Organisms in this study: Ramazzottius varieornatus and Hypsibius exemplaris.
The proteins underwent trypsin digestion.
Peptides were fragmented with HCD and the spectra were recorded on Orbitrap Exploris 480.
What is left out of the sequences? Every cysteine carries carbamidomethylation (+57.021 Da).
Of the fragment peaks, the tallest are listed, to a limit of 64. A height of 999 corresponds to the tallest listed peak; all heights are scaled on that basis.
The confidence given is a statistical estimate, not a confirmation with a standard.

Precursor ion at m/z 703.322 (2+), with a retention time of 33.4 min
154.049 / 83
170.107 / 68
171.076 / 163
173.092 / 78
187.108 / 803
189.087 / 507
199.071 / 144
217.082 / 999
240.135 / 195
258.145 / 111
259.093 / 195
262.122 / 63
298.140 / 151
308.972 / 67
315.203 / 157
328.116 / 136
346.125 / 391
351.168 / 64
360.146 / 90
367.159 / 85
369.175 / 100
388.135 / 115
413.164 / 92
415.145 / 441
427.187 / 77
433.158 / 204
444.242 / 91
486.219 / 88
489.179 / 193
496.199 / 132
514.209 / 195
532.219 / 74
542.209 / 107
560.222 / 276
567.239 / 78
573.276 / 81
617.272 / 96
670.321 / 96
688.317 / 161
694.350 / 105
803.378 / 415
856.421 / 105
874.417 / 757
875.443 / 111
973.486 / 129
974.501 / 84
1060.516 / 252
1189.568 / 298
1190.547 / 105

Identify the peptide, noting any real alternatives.
1) SEESVATEEEKPA: high, 99%

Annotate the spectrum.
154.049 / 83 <none>
170.107 / 68 <none>
171.076 / 163 <none>
173.092 / 78 <AT internal>
187.108 / 803 <y2>
189.087 / 507 <a2>
199.071 / 144 <b2-18>
217.082 / 999 <b2>
240.135 / 195 <EK-18 internal>
258.145 / 111 <EK internal>
259.093 / 195 <EE internal>
262.122 / 63 <none>
298.140 / 151 <none>
308.972 / 67 <none>
315.203 / 157 <y3>
328.116 / 136 <b3-18>
346.125 / 391 <b3>
351.168 / 64 <none>
360.146 / 90 <none>
367.159 / 85 <none>
369.175 / 100 <none>
388.135 / 115 <EEE internal>
413.164 / 92 <none>
415.145 / 441 <b4-18>
427.187 / 77 <none>
433.158 / 204 <b4>
444.242 / 91 <y4>
486.219 / 88 <none>
489.179 / 193 <none>
496.199 / 132 <none>
514.209 / 195 <none>
532.219 / 74 <none>
542.209 / 107 <none>
560.222 / 276 <none>
567.239 / 78 <none>
573.276 / 81 <none>
617.272 / 96 <none>
670.321 / 96 <none>
688.317 / 161 <none>
694.350 / 105 <none>
803.378 / 415 <y7>
856.421 / 105 <none>
874.417 / 757 <y8>
875.443 / 111 <none>
973.486 / 129 <y9>
974.501 / 84 <none>
1060.516 / 252 <y10>
1189.568 / 298 <y11>
1190.547 / 105 <none>

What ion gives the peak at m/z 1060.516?
It is y10 at m/z 1060.516: the last 10 residues (SVATEEEKPA), charge 1+.